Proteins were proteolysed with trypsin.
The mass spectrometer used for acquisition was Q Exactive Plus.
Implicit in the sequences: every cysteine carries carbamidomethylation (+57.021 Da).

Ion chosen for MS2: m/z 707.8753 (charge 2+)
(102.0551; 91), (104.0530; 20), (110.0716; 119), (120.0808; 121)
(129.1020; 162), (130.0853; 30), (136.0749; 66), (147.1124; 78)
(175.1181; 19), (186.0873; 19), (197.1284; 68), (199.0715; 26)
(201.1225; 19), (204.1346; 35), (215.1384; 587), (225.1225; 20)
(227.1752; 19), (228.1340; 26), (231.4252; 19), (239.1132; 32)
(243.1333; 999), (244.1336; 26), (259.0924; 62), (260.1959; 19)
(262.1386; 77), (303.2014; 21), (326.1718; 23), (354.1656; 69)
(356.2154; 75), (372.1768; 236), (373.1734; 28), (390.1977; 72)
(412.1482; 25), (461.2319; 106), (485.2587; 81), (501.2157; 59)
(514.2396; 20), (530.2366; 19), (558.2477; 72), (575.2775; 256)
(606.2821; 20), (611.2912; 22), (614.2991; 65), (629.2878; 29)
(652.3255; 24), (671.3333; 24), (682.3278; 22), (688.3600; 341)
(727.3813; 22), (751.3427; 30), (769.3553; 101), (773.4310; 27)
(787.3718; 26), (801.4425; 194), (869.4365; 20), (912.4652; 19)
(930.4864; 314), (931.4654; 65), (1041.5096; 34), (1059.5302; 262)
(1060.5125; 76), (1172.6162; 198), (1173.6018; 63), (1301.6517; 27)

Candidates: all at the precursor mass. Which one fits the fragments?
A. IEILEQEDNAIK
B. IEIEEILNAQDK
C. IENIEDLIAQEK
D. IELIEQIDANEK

Select B (IEIEEILNAQDK). Matching the b and y ions to the spectrum gives 7 for A, 16 for B, 4 for C and 8 for D.

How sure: confident
Ions assigned: imm E at 102.06; y1-H2O at 129.10; y1-NH3 at 130.09; y1 at 147.11; int NA at 186.09; a2 at 215.14; b2-H2O at 225.12; int IL at 227.18; int LN at 228.13; b2 at 243.13; int EE at 259.09; y2 at 262.14; int EIE-H2O at 354.17; b3 at 356.22; int EIE at 372.18; y3-NH3 at 373.17; y3 at 390.20; y4 at 461.23; b4 at 485.26; int EIEE at 501.22; y5-NH3 at 558.25; y5 at 575.28; b5 at 614.30; y6-NH3 at 671.33; y6 at 688.36; b6 at 727.38; y7 at 801.44; y8-H2O at 912.47; y8 at 930.49; y9-H2O at 1041.51; y9 at 1059.53; y10 at 1172.62; y11 at 1301.65